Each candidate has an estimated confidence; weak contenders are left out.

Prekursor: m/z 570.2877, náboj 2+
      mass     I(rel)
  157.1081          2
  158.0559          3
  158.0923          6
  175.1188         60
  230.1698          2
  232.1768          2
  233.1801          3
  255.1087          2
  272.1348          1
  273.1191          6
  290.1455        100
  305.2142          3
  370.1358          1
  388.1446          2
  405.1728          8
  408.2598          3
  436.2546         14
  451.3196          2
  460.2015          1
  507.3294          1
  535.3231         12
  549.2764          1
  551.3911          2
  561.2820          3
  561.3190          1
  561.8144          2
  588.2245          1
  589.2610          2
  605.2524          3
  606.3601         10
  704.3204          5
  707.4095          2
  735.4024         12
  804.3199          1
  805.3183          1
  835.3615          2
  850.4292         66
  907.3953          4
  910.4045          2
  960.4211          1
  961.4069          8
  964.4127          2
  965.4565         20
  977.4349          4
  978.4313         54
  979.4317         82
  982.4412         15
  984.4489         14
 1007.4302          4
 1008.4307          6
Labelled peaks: 175.1188: y1; 290.1455: y2; 405.1728: y3; 605.2524: y5; 704.3204: y6; 436.2546: b1; 535.3231: b2; 606.3601: b3; 735.4024: b4; 850.4292: b5; 965.4565: b6; 157.1081: y1-H2O; 158.0923: y1-NH3; 272.1348: y2-H2O; 273.1191: y2-NH3; 388.1446: y3-NH3; 588.2245: y5-NH3; 408.2598: a1; 507.3294: a2; 707.4095: a4; 561.2820: parent-H2O 2+; 305.2142: cleaved tag
Match: (+304.21)-MVAEDDR
Assignment confidence: 99%
Calculated mass: 1138.5613 Da
Error: -0.4 ppm
Intensity explained: 60%
Cleavages seen: 6 of 6
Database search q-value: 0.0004
Taxon: Mus musculus

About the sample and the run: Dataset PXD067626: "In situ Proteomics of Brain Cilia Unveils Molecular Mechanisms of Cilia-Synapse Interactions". Sample: Mus musculus. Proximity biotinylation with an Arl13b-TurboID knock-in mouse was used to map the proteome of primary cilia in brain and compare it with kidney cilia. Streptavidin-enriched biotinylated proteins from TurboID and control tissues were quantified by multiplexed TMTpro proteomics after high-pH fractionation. The sample: extract: streptavidin-enriched biotinylated proteins; fraction: fraction 1. Digest: trypsin. For these spectra the fragmentation method was HCD.